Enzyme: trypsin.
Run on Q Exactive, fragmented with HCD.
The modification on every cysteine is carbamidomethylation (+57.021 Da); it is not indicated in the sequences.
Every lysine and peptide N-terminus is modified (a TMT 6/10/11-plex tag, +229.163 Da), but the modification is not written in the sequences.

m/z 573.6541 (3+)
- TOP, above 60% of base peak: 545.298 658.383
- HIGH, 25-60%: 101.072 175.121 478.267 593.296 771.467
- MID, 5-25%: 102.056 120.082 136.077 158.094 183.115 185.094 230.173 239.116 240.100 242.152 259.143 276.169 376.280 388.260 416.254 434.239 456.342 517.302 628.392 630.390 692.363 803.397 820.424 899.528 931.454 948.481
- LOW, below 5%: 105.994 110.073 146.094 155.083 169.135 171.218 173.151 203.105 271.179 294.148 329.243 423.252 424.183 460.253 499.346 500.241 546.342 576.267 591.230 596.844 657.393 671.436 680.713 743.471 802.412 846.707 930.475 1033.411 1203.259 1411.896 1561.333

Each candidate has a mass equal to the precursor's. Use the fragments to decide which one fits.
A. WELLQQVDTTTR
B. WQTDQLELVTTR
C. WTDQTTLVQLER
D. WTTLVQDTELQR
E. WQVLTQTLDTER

A, i.e. WELLQQVDTTTR. b and y ions matched: 12 for A, 3 for B, 4 for C, 4 for D and 3 for E.

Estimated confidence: very high, 99%
Peak annotations: 101.072 (imm Q), 102.056 (imm E), 158.094 (y1-NH3), 175.121 (y1), 185.094 (internal TT-H2O), 203.105 (internal TT), 230.173 (intact tag), 242.152 (internal LQ), 259.143 (y2-NH3), 276.169 (y2), 388.260 (a1), 416.254 (b1), 460.253 (y4-H2O), 478.267 (y4), 517.302 (a2), 545.298 (b2), 576.267 (y5-NH3), 593.296 (y5), 630.390 (a3), 658.383 (b3), 692.363 (y6), 743.471 (a4), 771.467 (b4), 802.412 (y7-H2O), 803.397 (y7-NH3), 820.424 (y7), 899.528 (b5), 930.475 (y8-H2O), 931.454 (y8-NH3), 948.481 (y8)